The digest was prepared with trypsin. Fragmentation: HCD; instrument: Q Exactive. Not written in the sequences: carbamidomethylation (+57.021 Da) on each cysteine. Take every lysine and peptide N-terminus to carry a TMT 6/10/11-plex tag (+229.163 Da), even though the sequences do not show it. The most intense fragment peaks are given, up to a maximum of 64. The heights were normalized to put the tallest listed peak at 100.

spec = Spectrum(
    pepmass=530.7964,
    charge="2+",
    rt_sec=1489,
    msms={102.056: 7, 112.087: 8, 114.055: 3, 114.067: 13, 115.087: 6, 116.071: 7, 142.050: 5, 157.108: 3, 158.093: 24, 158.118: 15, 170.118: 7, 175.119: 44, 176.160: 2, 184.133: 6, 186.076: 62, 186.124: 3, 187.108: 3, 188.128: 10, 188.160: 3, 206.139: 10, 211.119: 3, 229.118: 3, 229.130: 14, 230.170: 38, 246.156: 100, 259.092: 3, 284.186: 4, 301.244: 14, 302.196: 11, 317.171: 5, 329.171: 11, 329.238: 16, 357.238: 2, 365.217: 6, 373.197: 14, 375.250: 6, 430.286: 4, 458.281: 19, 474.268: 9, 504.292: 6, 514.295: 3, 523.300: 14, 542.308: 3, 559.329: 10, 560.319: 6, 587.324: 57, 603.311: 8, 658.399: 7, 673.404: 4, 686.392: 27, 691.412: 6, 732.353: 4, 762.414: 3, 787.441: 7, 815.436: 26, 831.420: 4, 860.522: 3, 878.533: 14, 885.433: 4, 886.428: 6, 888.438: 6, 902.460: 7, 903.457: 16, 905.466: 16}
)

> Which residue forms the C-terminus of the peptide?
It is arginine (R).

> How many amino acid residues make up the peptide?
It contains 7 residues.

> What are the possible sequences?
{"VEEVEAR": 0.99}

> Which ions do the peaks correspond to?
{"imm(E)": 102.056, "imm(R-NH3)": 112.087, "y1-H2O": 157.108, "y1-NH3": 158.093, "y1": 175.119, "int EV": 229.118, "y2-NH3": 229.130, "intact tag": 230.170, "y2": 246.156, "int EE": 259.092, "a1": 301.244, "b1": 329.238, "a2": 430.286, "b2": 458.281, "y4": 474.268, "a3": 559.329, "b3": 587.324, "y5": 603.311, "a4": 658.399, "b4": 686.392, "y6": 732.353, "a5": 787.441, "b5": 815.436}